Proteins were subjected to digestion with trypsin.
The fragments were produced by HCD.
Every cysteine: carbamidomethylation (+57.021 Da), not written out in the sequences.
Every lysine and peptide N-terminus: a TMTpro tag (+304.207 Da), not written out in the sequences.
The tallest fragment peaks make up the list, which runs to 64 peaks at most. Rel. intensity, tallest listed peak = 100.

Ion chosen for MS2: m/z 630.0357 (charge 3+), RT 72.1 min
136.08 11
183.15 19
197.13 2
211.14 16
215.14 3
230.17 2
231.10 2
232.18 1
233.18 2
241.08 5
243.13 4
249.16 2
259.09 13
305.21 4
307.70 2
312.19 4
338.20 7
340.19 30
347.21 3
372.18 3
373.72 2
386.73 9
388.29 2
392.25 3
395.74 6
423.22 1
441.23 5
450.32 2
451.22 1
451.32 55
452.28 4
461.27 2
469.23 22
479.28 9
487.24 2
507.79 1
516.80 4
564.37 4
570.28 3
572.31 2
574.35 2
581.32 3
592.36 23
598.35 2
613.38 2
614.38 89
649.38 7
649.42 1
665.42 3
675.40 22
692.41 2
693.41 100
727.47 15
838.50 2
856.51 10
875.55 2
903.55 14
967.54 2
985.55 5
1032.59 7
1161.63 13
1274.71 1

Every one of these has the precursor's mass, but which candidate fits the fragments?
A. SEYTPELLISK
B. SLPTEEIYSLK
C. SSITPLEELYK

SSITPLEELYK, labeled C.

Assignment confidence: 99%
Assigned peaks: 136.08 Imm-Y, 183.15 internal-PL-CO, 197.13 internal-IT-H2O, 211.14 internal-PL, 215.14 internal-IT, 231.10 internal-EE-CO, 241.08 internal-EE-H2O, 243.13 internal-LE, 259.09 internal-EE, 305.21 intact tag, 307.70 y2²⁺, 312.19 internal-ITP, 340.19 internal-PLE, 372.18 internal-LEE, 392.25 b1, 441.23 internal-TPLE, 451.32 y1, 461.27 b2-H2O, 469.23 internal-PLEE, 479.28 b2, 564.37 a3, 574.35 b3-H2O, 592.36 b3, 598.35 y7²⁺, 614.38 y2, 665.42 a4, 675.40 b4-H2O, 693.41 b4, 727.47 y3, 838.50 y4-H2O, 856.51 y4, 875.55 a6, 903.55 b6, 967.54 y5-H2O, 985.55 y5, 1032.59 b7, 1161.63 b8, 1274.71 b9